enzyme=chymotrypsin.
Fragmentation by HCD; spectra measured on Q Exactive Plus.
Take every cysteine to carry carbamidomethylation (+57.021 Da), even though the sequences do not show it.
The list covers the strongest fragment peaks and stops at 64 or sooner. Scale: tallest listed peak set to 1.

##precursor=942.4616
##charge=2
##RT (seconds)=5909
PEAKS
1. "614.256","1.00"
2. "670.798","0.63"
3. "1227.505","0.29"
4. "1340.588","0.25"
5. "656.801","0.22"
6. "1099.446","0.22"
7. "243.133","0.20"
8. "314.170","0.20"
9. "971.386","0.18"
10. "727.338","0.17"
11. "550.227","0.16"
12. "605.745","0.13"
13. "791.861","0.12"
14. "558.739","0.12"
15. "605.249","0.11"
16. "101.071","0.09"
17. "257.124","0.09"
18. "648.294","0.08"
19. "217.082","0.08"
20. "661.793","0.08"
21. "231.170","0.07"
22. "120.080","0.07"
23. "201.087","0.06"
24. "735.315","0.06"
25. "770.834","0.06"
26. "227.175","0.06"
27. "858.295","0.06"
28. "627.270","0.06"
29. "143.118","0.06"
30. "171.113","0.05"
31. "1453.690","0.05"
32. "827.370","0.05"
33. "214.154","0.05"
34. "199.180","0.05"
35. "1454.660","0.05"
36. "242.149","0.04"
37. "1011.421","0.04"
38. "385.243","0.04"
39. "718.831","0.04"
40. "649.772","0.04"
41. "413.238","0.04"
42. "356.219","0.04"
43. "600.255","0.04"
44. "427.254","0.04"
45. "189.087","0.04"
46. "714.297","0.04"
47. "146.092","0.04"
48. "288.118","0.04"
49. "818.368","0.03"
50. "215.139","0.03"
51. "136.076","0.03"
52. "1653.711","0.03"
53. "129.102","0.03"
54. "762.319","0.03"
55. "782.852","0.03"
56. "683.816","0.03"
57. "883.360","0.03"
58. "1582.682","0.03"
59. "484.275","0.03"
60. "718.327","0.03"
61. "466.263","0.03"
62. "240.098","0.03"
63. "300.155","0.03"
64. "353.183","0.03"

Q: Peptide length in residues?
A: Peptide length = 17 residues.

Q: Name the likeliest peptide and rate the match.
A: SEADASHCIQQILEAVL (99%)

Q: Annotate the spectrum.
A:
101.071  imm. Q
143.118  internal-AV-28
171.113  internal-AV
189.087  a(2)
199.180  internal-IL-28
201.087  internal-EA
214.154  internal-IQ-28
215.139  internal-LE-28
217.082  b(2)
227.175  internal-IL
231.170  y(2)
242.149  internal-IQ
243.133  internal-LE
257.124  internal-QQ
288.118  b(3)
300.155  internal-EAV
314.170  internal-LEA
356.219  internal-ILE
413.238  y(4)-18
427.254  internal-ILEA
484.275  internal-QILE
550.227  b(10)^2
605.249  b(11)-18^2
605.745  b(11)-17^2
614.256  b(11)^2
661.793  b(12)-18^2
670.798  b(12)^2
718.831  b(13)-17^2
727.338  b(13)^2
782.852  b(14)-18^2
791.861  b(14)^2
818.368  b(15)-18^2
971.386  b(9)
1099.446  b(10)
1227.505  b(11)
1340.588  b(12)

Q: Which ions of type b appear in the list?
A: b2, b3, b9, b10, b11, b12, b13 and b14.

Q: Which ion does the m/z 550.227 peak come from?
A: m/z 550.227: b(10)^2, the first 10 residues (SEADASHCIQ), charge 2+.

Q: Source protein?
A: Calcium/calmodulin-dependent protein kinase type II subunit beta (CAMK2B, Q13554), residues 109 to 125; number of other genes with the same peptide: 1.

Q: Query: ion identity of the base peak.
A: What appears at m/z 614.256 is b(11)^2, namely the first 11 residues (SEADASHCIQQ), charge 2+.